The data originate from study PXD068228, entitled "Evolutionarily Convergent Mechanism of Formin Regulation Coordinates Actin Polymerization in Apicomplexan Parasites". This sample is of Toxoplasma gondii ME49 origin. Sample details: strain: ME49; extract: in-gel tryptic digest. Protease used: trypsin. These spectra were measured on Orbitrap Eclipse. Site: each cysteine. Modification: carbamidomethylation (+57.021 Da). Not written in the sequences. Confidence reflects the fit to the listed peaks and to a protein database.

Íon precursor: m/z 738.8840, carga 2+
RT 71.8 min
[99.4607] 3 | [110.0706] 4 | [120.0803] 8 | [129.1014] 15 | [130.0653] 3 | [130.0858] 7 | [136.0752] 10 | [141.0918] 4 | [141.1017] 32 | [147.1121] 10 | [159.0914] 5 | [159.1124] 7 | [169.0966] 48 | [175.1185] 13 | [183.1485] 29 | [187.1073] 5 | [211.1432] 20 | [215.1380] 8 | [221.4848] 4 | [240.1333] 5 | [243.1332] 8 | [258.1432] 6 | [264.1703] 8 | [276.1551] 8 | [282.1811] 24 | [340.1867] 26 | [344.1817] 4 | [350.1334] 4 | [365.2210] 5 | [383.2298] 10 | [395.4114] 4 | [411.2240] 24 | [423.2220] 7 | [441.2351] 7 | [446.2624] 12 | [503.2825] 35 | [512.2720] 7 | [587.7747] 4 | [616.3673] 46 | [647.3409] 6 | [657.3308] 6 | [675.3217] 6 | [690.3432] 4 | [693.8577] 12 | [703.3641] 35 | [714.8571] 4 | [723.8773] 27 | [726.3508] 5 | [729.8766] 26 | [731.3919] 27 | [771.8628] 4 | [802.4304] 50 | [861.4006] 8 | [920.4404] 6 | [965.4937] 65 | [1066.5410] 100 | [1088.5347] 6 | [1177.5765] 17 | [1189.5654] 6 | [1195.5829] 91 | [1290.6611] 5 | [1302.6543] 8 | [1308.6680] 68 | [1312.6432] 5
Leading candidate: APLETYADIGGLEK
Reliability: firm, 99%
Next best: none close
Calculated monoisotopic mass: 1475.7508 Da
Explained intensity: 85%
Cleavages seen: 13 of 13
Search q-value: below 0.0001
Protein: 26S proteasome regulatory subunit 4 homolog (TGME49_267080, S8G794)
Location: 180-193
Protein's organism: Toxoplasma gondii
Measured neutral mass: 1475.753 Da
Fragment matches:
y1 147.11
y2 276.16
y4 446.26
y5 503.28
y6 616.37
y7 731.39
y8 802.43
y9 965.49
y10 1066.54
y11 1195.58
y12 1308.67
y13²⁺ 703.36
b2 169.10
b3 282.18
b4 411.22
b5 512.27
b8 861.40
b11 1088.53
y1-H2O 129.10
y1-NH3 130.09
y2-H2O 258.14
y11-H2O 1177.58
y12-H2O 1290.66
b3-H2O 264.17
b6-H2O 657.33
b13-H2O 1312.64
a2 141.10
a4 383.23
prec-H2O²⁺ 729.88
internal PL-CO 183.15
internal PL 211.14
internal LE-CO 215.14
internal LE 243.13
internal PLE 340.19
internal LET 344.18
internal YAD 350.13
internal PLET 441.24
immonium Y 136.08